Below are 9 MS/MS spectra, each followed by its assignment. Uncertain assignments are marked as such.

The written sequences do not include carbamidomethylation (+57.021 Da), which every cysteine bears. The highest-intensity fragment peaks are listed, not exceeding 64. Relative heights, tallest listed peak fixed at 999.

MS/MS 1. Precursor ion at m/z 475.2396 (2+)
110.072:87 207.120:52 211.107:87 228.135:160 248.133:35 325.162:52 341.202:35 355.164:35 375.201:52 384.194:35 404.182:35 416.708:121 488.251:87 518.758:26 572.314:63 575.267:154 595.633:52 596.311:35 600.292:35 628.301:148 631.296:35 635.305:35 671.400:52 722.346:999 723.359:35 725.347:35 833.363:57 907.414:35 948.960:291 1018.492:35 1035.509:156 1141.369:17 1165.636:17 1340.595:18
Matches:
* VQFSSPER, highly likely, 90%
Fragment ions: 211.107 (b2-NH3), 228.135 (b2), 375.201 (b3), 384.194 (y3-NH3), 416.708 (y7-H2O++), 488.251 (y4), 575.267 (y5), 628.301 (b6-H2O), 722.346 (y6), 833.363 (y7-NH3)

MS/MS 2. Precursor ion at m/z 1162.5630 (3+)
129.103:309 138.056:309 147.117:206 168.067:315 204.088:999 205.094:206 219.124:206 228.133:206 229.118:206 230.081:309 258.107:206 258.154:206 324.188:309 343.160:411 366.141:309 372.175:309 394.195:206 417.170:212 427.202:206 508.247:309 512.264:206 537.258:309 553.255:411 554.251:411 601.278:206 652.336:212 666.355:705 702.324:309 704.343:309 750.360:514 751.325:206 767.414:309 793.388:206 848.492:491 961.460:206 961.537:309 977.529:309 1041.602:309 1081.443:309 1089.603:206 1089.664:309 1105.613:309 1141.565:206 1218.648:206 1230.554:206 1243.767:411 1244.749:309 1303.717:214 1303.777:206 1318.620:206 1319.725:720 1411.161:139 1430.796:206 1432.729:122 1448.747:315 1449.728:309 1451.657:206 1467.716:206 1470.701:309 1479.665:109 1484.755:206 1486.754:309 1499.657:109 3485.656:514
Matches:
* [Gln->pyro-Glu]-QVLDNLTMEKSDLEM[Oxidation]QYETLQEELM[Oxidation]ALKK, more likely than not, 75%
* [Gln->pyro-Glu]-QVLDNLTM[Oxidation]EKSDLEMQYETLQEELM[Oxidation]ALKK, less likely, 15%
Same sequence; the site is what is uncertain.
Fragment ions, assuming the first: 129.103 (y1-H2O), 324.188 (b3), 343.160 (LDN internal), 372.175 (EEL internal), 553.255 (b5), 666.355 (b6), 750.360 (b7-NH3), 848.492 (y7), 977.529 (y8), 1105.613 (y9), 1218.648 (y10), 1319.725 (y11), 1448.747 (y12), 1470.701 (b13), 3485.656 (precursor)

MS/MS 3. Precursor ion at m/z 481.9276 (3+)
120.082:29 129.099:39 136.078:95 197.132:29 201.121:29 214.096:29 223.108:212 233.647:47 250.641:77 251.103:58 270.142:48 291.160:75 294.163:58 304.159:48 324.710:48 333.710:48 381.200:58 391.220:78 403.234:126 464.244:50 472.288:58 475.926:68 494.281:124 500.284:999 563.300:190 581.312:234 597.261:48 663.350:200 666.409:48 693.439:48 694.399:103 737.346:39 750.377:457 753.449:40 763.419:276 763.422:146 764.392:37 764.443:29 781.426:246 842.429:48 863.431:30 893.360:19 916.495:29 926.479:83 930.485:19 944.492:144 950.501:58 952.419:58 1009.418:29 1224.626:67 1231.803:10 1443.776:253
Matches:
* RHSLSISYPVER, almost certain, 99%
Fragment ions: 136.078 (Imm-Y), 223.108 (SY-CO internal), 250.641 (y4++), 251.103 (SY internal), 291.160 (b5++), 294.163 (b2), 304.159 (y2), 381.200 (b3), 391.220 (b7++), 403.234 (y3), 464.244 (b8-NH3++), 475.926 (precursor-H2O+++), 494.281 (b4), 500.284 (y4), 563.300 (b5-H2O), 581.312 (b5), 663.350 (y5), 694.399 (b6), 750.377 (y6), 763.422 (b7-H2O), 764.392 (b7-NH3), 781.426 (b7), 916.495 (a8), 926.479 (b8-H2O), 944.492 (b8), 950.501 (y8), 1443.776 (precursor)

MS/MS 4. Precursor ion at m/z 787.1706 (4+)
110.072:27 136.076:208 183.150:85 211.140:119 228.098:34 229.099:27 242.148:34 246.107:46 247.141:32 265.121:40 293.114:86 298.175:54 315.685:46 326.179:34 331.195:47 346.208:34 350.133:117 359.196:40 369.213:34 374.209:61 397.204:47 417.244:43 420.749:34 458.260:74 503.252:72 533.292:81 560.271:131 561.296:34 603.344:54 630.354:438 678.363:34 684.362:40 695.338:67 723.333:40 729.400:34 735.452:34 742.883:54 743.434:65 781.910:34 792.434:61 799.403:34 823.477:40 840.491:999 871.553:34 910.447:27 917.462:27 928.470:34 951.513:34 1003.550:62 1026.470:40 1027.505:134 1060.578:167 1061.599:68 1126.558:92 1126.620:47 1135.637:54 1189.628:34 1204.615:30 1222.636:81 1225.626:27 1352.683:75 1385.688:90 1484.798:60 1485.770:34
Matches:
* TSGLVVEVGHGVSYVVPIYEGYPLPSITGR, highly likely, 90%
Fragment ions: 110.072 (Imm-H), 136.076 (Imm-Y), 228.098 (b3-H2O), 246.107 (b3), 293.114 (YE internal), 298.175 (LPS internal), 315.685 (y6++), 331.195 (a4), 350.133 (YEG internal), 359.196 (b4), 374.209 (PIY internal), 420.749 (y8++), 458.260 (b5), 560.271 (PIYEG internal), 630.354 (y6), 684.362 (b14-H2O++), 723.333 (PIYEGY internal), 742.883 (b15++), 743.434 (y7), 781.910 (y14++), 792.434 (b16++), 823.477 (y8-NH3), 840.491 (y8), 1003.550 (y9), 1060.578 (y10), 1189.628 (y11), 1204.615 (b13-H2O), 1222.636 (b13), 1352.683 (y12), 1385.688 (b14)

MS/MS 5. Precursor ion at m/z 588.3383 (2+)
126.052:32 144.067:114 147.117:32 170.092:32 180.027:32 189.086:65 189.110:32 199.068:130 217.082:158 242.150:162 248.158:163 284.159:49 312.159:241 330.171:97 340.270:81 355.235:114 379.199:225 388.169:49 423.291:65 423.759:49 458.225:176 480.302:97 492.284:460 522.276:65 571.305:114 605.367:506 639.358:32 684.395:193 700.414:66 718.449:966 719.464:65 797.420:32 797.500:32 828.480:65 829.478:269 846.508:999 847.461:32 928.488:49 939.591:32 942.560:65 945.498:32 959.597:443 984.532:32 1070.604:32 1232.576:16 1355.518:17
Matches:
* DTLQLLLMTK, almost certain, 99%
Fragment ions: 189.086 (a2), 199.068 (b2-H2O), 217.082 (b2), 242.150 (LQ internal), 248.158 (y2), 312.159 (b3-H2O), 330.171 (b3), 355.235 (LQL internal), 379.199 (y3), 423.759 (y7++), 458.225 (b4), 480.302 (y8++), 492.284 (y4), 571.305 (b5), 605.367 (y5), 684.395 (b6), 718.449 (y6), 829.478 (y7-NH3), 846.508 (y7), 942.560 (y8-NH3), 959.597 (y8)

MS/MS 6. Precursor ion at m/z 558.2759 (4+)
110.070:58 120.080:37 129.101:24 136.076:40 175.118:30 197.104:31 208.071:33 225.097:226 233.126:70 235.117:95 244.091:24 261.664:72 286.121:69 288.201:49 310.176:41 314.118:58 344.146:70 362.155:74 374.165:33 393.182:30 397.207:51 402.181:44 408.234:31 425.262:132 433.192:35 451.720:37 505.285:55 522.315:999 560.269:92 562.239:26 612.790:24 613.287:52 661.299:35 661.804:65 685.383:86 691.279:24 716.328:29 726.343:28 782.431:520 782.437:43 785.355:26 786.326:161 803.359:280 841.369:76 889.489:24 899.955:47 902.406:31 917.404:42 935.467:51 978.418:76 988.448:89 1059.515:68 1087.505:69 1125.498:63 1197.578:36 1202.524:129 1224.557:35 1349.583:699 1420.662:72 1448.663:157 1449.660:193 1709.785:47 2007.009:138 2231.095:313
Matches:
* SHHAEEERPEFVPYPHLR, almost certain, 99%
Fragment ions: 110.070 (Imm-H), 120.080 (Imm-F), 136.076 (Imm-Y), 175.118 (y1), 197.104 (a2), 225.097 (b2), 235.117 (PH internal), 261.664 (y4++), 288.201 (y2), 344.146 (b3-H2O), 362.155 (b3), 408.234 (y3-NH3), 425.262 (y3), 433.192 (b4), 505.285 (y4-NH3), 522.315 (y4), 562.239 (b5), 685.383 (y5), 691.279 (b6), 716.328 (b12-NH3++), 782.431 (y6), 1202.524 (b10), 1349.583 (b11), 1420.662 (a12), 1448.663 (b12), 1449.660 (b12 iso1)

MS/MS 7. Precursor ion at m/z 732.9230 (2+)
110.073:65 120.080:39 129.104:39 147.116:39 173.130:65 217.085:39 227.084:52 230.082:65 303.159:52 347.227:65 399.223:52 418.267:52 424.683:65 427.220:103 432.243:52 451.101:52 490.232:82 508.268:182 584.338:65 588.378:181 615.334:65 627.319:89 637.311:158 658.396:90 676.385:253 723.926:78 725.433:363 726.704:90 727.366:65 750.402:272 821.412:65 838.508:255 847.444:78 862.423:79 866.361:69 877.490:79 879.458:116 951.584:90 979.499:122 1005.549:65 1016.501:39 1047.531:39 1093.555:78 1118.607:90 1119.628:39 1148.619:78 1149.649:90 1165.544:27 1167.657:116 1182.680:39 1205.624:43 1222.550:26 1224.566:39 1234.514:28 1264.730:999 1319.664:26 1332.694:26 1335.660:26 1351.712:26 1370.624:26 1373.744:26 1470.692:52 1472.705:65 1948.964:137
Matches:
* ISPSELLHGIASLK, almost certain, 99%
Fragment ions: 110.073 (Imm-H), 129.104 (y1-H2O), 173.130 (a2), 347.227 (y3), 418.267 (y4), 427.220 (PSEL internal), 584.338 (y11++), 588.378 (y6), 676.385 (y13++), 723.926 (precursor-H2O++), 725.433 (y7), 838.508 (y8), 877.490 (b8), 951.584 (y9), 1118.607 (b11), 1149.649 (y11-H2O), 1167.657 (y11), 1264.730 (y12)

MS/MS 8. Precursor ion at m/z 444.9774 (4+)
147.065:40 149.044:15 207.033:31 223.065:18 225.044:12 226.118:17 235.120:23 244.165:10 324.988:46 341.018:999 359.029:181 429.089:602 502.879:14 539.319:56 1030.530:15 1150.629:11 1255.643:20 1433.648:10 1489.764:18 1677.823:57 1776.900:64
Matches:
* VGMPHPQPQHEPPTPK, highly likely, 90%
Fragment ions: 244.165 (y2), 539.319 (y5), 1030.530 (y9), 1255.643 (y11), 1489.764 (y13), 1677.823 (y15)

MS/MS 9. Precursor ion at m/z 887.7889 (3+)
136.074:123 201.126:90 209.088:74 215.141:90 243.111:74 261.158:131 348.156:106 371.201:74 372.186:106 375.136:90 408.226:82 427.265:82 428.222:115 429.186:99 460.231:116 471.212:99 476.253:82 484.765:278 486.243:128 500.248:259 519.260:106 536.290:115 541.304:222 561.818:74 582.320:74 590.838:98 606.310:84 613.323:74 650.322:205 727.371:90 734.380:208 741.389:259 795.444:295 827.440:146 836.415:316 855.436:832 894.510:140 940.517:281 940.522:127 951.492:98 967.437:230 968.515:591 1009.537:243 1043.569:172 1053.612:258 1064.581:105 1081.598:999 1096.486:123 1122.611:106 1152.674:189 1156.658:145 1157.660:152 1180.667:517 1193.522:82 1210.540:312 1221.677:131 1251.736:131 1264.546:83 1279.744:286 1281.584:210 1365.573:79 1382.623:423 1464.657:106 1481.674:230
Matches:
* LRDDIQNLLVVTANEMWNQFNK, almost certain, 99%
Fragment ions: 201.126 (VT internal), 243.111 (QN internal), 261.158 (y2), 371.201 (b6++), 375.136 (NEM internal), 408.226 (y3), 428.222 (b7++), 476.253 (b8-NH3++), 484.765 (b8++), 500.248 (b4), 519.260 (y4-NH3), 536.290 (y4), 541.304 (b9++), 582.320 (b10-NH3++), 590.838 (b10++), 613.323 (b5), 650.322 (y5), 741.389 (b6), 827.440 (a7), 836.415 (y6), 855.436 (b7), 940.522 (a8), 951.492 (b8-NH3), 967.437 (y7), 968.515 (b8), 1053.612 (a9), 1064.581 (b9-NH3), 1081.598 (b9), 1096.486 (y8), 1152.674 (a10), 1180.667 (b10), 1193.522 (y9-NH3), 1210.540 (y9), 1264.546 (y10-NH3), 1279.744 (b11), 1281.584 (y10), 1365.573 (y11-NH3), 1382.623 (y11), 1464.657 (y12-NH3), 1481.674 (y12)

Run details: The material is from Sus scrofa domesticus. The study compares the proteome of fresh and frozen-thawed boar spermatozoa taken from the cauda epididymis and from the ejaculate of the same boars, which differ in how well they survive freezing. Four sperm sources (fresh and frozen-thawed, epididymal and ejaculated) were quantified by SWATH with three technical replicates each. Proteolysis was carried out with trypsin. Spectra were acquired on TripleTOF 5600.